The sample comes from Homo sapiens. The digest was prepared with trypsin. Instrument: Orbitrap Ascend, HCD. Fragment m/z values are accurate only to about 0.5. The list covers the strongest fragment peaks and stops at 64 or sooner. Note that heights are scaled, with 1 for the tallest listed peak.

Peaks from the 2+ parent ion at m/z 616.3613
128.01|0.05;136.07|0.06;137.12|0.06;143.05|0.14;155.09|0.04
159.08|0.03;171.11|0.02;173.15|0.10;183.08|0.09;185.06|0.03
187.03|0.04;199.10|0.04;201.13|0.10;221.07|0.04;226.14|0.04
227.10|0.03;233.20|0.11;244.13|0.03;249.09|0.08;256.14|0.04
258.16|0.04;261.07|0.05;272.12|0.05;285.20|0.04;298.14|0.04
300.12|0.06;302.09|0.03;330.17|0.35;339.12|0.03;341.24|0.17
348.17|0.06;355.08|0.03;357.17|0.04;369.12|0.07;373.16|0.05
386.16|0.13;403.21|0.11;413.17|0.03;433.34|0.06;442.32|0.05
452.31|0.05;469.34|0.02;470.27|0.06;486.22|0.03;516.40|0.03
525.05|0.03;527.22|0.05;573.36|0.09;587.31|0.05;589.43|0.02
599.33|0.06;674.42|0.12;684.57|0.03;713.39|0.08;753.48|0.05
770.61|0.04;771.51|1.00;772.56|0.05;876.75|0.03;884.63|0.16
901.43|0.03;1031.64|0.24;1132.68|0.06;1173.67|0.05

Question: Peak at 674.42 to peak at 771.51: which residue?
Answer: The interval measures 97.09 and matches proline (P), residue mass 97.05.

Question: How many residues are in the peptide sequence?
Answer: 11 amino acid residues.

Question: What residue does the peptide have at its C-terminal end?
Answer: Lysine [K].

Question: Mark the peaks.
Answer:
y1 +K(+8)	155.09
y2 +F	302.09
y3 +T	403.21
y4 +I	516.40
y5 +G	573.36
y6 +T	674.42
y7 +P	771.51
y8 +L	884.63
y9 +F	1031.64
y10 +T	1132.68
b2 +VT	201.13
b3 +F	348.17
y2-NH3	285.20
y7-H2O	753.48
b2-H2O	183.08
b3-H2O	330.17
a2	173.15
a4	433.34
y7++ or y3-NH3	386.16
y7 13C	772.56

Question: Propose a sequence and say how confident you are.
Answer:
1) VTFLPTGITFK(+8) | 99%

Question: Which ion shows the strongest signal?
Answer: For m/z 771.51, the assignment is y7: the last 7 residues (PTGITFK), charge 1+.

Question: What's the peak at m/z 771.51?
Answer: m/z 771.51 is labelled y7, which refers to the last 7 residues (PTGITFK), charge 1+.

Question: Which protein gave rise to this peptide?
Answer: Junctional adhesion molecule A (F11R, Q9Y624), residues 87 to 97.